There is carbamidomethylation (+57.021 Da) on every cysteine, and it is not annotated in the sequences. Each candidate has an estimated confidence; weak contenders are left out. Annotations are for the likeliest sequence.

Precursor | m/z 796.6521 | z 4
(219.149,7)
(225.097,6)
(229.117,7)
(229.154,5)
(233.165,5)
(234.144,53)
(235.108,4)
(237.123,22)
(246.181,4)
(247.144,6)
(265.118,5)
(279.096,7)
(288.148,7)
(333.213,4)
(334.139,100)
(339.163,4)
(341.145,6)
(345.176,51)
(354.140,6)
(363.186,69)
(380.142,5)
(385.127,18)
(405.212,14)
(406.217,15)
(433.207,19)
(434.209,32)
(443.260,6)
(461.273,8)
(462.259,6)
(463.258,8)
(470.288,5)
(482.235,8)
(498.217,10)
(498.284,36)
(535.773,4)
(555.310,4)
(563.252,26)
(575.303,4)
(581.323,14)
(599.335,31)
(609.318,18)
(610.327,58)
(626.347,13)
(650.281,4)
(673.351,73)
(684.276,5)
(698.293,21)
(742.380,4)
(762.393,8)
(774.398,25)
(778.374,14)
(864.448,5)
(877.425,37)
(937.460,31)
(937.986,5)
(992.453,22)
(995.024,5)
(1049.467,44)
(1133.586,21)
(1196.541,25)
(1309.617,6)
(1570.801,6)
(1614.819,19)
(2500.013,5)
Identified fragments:
246.181 → y2 +VK
333.213 → y3 +S
461.273 → y4 +Q
673.351 → y6 +PD
774.398 → y7 +T
937.460 → y8 +Y
1133.586 → y10 +PV
1614.819 → y14
864.448 → y15(2+) +I
937.986 → y16(2+) +F
288.148 → b2 +RM
498.284 → b4 +PI
599.335 → b5 +T
762.393 → b6 +Y
877.425 → b7 +D
992.453 → b8 +N[+0.9840]
1049.467 → b9 +G
1196.541 → b10 +F
1309.617 → b11 +L
229.154 → y2-17
443.260 → y4-18
581.323 → b5-18
470.288 → a4
341.145 → int. PDQ
345.176 → int. TDK
354.140 → int. HTD
380.142 → int. TYD
433.207 → int. N[+0.9840]GFL
482.235 → int. HTDK
Matches:
* RMPITYDN[+0.9840]GFLFIHTDKPVYTPDQSVK (prob. 99%)
Calculated mass: 3182.5747 Da | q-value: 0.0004 | Protein: Complement C5 (C5, P01031) | Position in protein: 116-142 | Protein's organism: Homo sapiens

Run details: The material is from Homo sapiens. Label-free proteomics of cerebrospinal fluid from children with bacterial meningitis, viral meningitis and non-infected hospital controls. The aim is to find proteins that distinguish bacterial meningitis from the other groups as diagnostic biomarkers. The sample: material: cerebrospinal fluid. Digested with trypsin. Acquisition was done on Q Exactive. Fragments with a clear isotope pattern were recalculated as singly charged ions.